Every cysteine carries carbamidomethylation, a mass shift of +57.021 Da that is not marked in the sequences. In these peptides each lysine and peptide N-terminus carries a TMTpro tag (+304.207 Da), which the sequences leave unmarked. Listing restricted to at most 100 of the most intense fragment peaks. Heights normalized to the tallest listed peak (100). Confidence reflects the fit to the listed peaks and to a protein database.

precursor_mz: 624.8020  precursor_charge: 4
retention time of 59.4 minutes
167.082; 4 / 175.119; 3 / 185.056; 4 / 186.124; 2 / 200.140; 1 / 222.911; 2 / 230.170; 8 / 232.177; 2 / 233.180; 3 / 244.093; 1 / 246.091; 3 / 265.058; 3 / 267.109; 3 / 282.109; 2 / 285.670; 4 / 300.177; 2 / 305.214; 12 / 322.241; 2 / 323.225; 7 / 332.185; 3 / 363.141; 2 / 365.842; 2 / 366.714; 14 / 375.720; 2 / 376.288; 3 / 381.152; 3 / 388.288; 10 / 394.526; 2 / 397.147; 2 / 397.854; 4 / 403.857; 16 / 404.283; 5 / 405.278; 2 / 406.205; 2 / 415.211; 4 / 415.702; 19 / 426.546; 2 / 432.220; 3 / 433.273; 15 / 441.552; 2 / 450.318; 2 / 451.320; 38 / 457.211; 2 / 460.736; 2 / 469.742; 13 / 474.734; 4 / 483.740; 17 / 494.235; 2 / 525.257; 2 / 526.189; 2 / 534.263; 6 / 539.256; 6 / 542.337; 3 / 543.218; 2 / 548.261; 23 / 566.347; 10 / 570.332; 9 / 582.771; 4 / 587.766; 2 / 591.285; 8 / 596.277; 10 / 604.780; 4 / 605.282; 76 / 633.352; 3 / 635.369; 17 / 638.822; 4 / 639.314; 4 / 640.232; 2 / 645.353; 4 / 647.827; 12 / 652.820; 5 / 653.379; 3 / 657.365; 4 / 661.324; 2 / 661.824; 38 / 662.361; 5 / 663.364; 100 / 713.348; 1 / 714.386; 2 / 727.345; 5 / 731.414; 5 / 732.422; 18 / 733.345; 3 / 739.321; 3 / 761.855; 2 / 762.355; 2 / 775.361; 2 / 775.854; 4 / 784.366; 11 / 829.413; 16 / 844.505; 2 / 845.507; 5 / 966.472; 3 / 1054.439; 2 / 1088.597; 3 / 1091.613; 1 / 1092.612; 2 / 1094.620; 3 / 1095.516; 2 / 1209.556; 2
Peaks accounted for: 244.093: internal-EN, 246.091: internal-MN, 265.058: internal-PS(+79.97), 267.109: internal-HE, 285.670: b2^2, 305.214: intact tag, 363.141: internal-HEN-H2O, 365.842: b7^3, 366.714: y4-H3PO4^2, 381.152: internal-HEN, 397.147: internal-HSGD, 403.857: b8^3, 405.278: a1, 406.205: b5-H2O^2, 415.211: b5^2, 415.702: y4^2, 433.273: b1, 441.552: b9^3, 451.320: y1, 474.734: b6-H2O^2, 483.740: b6^2, 494.235: internal-HENL, 539.256: b7-H2O^2, 542.337: a2, 548.261: b7^2, 566.347: y2, 570.332: b2, 596.277: b8-H2O^2, 605.282: b8^2, 635.369: y3-H3PO4, 652.820: b9-H2O^2, 657.365: b3, 661.824: b9^2, 714.386: b4, 727.345: b10^2, 732.422: y4-H3PO4, 733.345: y3, 775.361: b11-H2O^2, 775.854: b11-NH3^2, 784.366: b11^2, 829.413: b5, 966.472: b6, 1095.516: b7, 1209.556: b8
Match: QHSGDHENLMNVPS(+79.97)DK (firm)
Elemental formula: C89[13C]14H165N26[15N]4O37PS; Precursor mass error: +1.1 ppm; Intensity explained: 60%; Protein: Phosphoprotein associated with glycosphingolipid-enriched microdomains 1 (Pag1, Q3U1F9); Position in protein: 50-65; Protein's organism: Mus musculus; Neutral mass: 2495.179 Da

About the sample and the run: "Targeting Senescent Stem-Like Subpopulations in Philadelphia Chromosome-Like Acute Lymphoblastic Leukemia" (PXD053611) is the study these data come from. Sample from Mus musculus. Conditions of this sample: run type: fraction series; material: leukemia cells from xenograft; health: CRLF2-rearranged Ph-like B-cell acute lymphoblastic leukemia; treatment: ruxolitinib in vivo; extract: TiO2 phosphopeptide enrichment; mixed channels: ruxolitinib 0, 3, 7, 28, 56 days in two xenograft models; fraction: 18. Peptides were produced with trypsin as the protease. Instrument: Q Exactive HF (fragmentation by HCD).